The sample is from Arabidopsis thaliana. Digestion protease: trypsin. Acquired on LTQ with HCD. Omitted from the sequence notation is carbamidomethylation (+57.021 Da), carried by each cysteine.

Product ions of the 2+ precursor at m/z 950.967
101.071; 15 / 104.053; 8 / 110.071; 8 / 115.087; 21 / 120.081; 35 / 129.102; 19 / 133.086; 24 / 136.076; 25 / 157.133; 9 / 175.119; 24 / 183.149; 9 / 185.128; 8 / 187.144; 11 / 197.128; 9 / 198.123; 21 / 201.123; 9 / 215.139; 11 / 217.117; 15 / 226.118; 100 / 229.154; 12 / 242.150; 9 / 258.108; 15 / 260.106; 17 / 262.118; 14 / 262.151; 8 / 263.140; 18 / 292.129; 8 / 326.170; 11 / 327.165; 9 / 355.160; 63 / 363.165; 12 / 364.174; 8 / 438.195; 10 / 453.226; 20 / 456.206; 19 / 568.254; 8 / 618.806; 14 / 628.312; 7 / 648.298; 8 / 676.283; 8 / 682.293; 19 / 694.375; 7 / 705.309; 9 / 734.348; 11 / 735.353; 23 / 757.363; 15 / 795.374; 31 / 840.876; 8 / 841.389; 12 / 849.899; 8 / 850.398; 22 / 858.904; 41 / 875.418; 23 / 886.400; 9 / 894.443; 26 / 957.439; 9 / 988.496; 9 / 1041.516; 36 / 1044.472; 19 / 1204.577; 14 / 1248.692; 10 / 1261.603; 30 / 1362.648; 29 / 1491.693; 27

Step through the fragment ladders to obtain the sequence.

The precursor appears at m/z 950.967 with charge 2+; its neutral mass is 1899.919 Da.

Starting from water plus a proton (19.018), the y series reads from the C-terminus:
y1 175.119: +156.101 = R
y3 453.226: +278.107 = a gap that fits D + Y, or F + M (order open)
y4 568.254: +115.028 = D
y5 682.293: +114.039 = N
y6 795.374: +113.081 = L/I
y7 894.443: +99.069 = V
y8 1041.516: +147.073 = F
y9 1204.577: +163.061 = Y
y10 1261.603: +57.026 = G
y11 1362.648: +101.045 = T
y12 1491.693: +129.045 = E
Subtract the last y ion from the whole peptide (MH+): 409.23 = a gap that this step does not resolve

These steps get as far as [409.23]ETGYFVLND[278.107]R, leaving the gaps open. L is written for L/I.

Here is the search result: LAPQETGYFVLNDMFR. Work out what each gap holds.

- LAPQ: calculated 409.233, observed 409.23
- MF: calculated 278.109, observed 278.107
Peptide mass: 1899.919 Da (calculated).

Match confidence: almost certain
Identified fragments:
175.119 y1+
453.226 y3+
568.254 y4+
682.293 y5+
795.374 y6+
894.443 y7+
1041.516 y8+
1204.577 y9+
1261.603 y10+
1362.648 y11+
1491.693 y12+
858.904 y14++
185.128 b2+
849.899 y14-H2O++
850.398 y14-NH3++
157.133 a2+
355.160 int. PQE
456.206 int. PQET
101.071 immonium Q
104.053 immonium M
120.081 immonium F
136.076 immonium Y